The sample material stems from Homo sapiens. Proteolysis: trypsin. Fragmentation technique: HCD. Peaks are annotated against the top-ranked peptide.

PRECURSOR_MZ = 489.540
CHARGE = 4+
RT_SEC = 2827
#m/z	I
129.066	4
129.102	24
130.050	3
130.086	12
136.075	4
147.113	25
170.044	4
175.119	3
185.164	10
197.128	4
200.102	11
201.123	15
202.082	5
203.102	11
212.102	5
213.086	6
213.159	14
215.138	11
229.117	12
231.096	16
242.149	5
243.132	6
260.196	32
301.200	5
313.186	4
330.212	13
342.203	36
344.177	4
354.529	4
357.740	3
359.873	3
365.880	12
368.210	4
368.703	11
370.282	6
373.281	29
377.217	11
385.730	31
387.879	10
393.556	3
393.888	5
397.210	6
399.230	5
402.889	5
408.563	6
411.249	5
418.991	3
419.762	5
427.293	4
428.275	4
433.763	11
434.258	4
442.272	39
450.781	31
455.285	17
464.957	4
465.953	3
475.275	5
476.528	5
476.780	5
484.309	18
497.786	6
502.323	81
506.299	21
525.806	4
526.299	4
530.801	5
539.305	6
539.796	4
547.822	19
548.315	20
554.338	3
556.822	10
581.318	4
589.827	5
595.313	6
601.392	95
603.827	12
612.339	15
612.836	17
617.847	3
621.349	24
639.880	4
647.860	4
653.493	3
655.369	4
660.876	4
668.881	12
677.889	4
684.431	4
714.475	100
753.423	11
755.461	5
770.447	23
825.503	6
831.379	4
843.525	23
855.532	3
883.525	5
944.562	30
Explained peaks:
m/z 714.475: y6
m/z 601.392: y5
m/z 502.323: y4
m/z 442.272: b8++
m/z 342.203: int. ELV
m/z 260.196: y2
m/z 385.730: b7++
m/z 944.562: y8
m/z 373.281: y3
m/z 147.113: y1
m/z 129.102: b2++
m/z 621.349: b11++
m/z 770.447: b7
m/z 843.525: y7
m/z 506.299: b9++
m/z 548.315: b10-NH3++
m/z 547.822: b10-H2O++
m/z 484.309: y4-H2O
m/z 455.285: int. LVEI
m/z 612.836: b11-NH3++
m/z 231.096: int. TE
m/z 201.123: int. IS
m/z 612.339: b11-H2O++
m/z 213.159: int. LV
m/z 668.881: b12-H2O++
m/z 130.086: y1-NH3
m/z 229.117: int. VE
m/z 200.102: int. AQ
m/z 377.217: b7-NH3++
m/z 215.138: int. EL-CO
m/z 753.423: b7-NH3
m/z 433.763: b8-NH3++
m/z 203.102: int. TE-CO
m/z 185.164: int. LV-CO
m/z 556.822: b10++
m/z 497.786: b9-NH3++
m/z 243.132: int. EL
m/z 825.503: y7-H2O
m/z 213.086: int. TE-H2O
m/z 370.282: b3
m/z 883.525: b8
m/z 242.149: int. QL
m/z 202.082: int. SN
m/z 301.200: y5++
m/z 677.889: b12++
m/z 313.186: b6-NH3++
m/z 554.338: b5-NH3
m/z 357.740: y6++
Peptide candidates:
* KKISNAQLQTELVEILK - high, 90%
Modifications: none
Molecular formula: C87H155N23O27
Intensity explained: 77%
Source protein: Cullin-5 (CUL5, Q93034)
Location: 727-743
Organism: Homo sapiens
Precursor neutral mass: 1954.131 Da
Order taken from the database: S4-Q7